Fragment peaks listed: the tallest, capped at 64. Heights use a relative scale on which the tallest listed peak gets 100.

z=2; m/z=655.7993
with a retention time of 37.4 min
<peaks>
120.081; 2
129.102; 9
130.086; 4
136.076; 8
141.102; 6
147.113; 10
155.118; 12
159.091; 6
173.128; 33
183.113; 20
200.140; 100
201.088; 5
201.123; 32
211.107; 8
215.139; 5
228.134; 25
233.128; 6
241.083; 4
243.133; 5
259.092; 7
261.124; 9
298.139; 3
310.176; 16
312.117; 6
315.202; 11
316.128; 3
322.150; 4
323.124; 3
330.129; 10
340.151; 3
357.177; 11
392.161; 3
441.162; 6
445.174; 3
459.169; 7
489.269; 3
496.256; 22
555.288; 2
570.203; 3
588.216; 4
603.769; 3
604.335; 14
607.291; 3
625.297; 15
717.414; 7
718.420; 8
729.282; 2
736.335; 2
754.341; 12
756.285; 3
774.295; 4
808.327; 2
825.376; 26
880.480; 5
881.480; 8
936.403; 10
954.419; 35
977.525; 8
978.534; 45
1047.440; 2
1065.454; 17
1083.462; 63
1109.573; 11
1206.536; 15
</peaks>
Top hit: NLQ(deam)EAEEWYK 99%
Modified residues: deamidation on Q3
Calculated monoisotopic mass: 1309.5826 Da
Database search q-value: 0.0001
Precursor neutral mass: 1309.584 Da
Peaks accounted for:
129.102: y1-18
130.086: y1-17
136.076: immonium Y
147.113: y1
159.091: immonium W
200.140: a2
201.088: int EA
211.107: b2-17
215.139: int LQ(deam)-28
228.134: b2
241.083: int Q(deam)E-18
243.133: int LQ(deam)
259.092: int Q(deam)E
310.176: y2
312.117: int Q(deam)EA-18
316.128: int EW
330.129: int Q(deam)EA
340.151: b3-17
357.177: b3
445.174: int EEW
459.169: int Q(deam)EAE
496.256: y3
607.291: y4-18
625.297: y4
736.335: y5-18
754.341: y5
825.376: y6
936.403: y7-18
954.419: y7
1065.454: y8-18
1083.462: y8

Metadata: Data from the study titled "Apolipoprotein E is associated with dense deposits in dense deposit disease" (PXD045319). Biological source: Homo sapiens. Experimental condition: material: laser-microdissected glomeruli (FFPE kidney biopsy). Proteolytic enzyme: trypsin.